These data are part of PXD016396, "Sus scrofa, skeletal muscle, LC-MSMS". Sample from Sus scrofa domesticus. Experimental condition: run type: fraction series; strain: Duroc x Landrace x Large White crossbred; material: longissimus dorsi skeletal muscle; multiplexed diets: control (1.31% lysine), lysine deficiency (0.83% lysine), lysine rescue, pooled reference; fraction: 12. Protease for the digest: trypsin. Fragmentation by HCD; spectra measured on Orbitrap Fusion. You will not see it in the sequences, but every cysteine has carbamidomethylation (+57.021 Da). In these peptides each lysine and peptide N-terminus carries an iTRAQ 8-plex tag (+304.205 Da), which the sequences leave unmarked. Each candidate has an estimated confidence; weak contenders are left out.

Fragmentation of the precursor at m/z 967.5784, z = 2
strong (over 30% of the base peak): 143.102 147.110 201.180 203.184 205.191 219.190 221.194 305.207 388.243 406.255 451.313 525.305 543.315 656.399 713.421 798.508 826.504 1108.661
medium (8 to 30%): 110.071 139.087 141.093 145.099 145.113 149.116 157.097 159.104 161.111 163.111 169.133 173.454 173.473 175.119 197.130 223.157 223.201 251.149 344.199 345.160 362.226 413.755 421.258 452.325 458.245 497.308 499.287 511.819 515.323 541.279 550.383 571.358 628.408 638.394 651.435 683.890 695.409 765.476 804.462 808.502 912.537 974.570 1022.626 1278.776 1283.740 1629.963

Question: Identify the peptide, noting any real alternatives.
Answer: THLGLPVFNTVK - 99%

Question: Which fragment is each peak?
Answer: y1 (451.313), b5 (826.504), b4 (713.421), b2 (543.315), b3 (656.399), a5 (798.508), y7 (1108.661), b1 (406.255), b2-H2O (525.305), a2 (515.323), a3 (628.408), y2 (550.383), b7 (1022.626), H immonium (110.071), y6-H2O 2+ (497.308), y9 (1278.776), b4-H2O (695.409), y4 (765.476), y5 (912.537), b10-H2O 2+ (683.890), HL internal (251.149), y3 (651.435), b7 2+ (511.819), b3-H2O (638.394), b5-H2O (808.502), b9 (1283.740)